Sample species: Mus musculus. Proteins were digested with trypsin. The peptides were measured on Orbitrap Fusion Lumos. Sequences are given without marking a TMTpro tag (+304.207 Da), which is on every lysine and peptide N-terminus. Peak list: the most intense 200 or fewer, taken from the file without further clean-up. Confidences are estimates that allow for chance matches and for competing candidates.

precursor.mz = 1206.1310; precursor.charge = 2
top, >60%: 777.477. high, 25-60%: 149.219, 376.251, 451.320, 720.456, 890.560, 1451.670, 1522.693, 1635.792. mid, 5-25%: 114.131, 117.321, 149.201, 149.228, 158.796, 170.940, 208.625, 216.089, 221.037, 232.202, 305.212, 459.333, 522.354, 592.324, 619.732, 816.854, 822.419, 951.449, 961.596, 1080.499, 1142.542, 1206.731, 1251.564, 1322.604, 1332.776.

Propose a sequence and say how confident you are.
#1 ASETEEEGNAQALGPTAK (prob. 0.99)

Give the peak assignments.
305.21 [cleaved tag]; 376.25 [b1]; 451.32 [y1]; 522.35 [y2]; 592.32 [b3]; 720.46 [y4]; 777.48 [y5]; 822.42 [b5]; 890.56 [y6]; 951.45 [b6]; 961.60 [y7]; 1080.50 [b7]; 1251.56 [b9]; 1322.60 [b10]

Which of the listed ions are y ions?
y1, y2, y4, y5, y6 and y7.

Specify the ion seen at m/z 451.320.
The ion at m/z 451.320 is y1, corresponding to the last residue (K), charge 1+.

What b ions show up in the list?
b1, b3, b5, b6, b7, b9 and b10.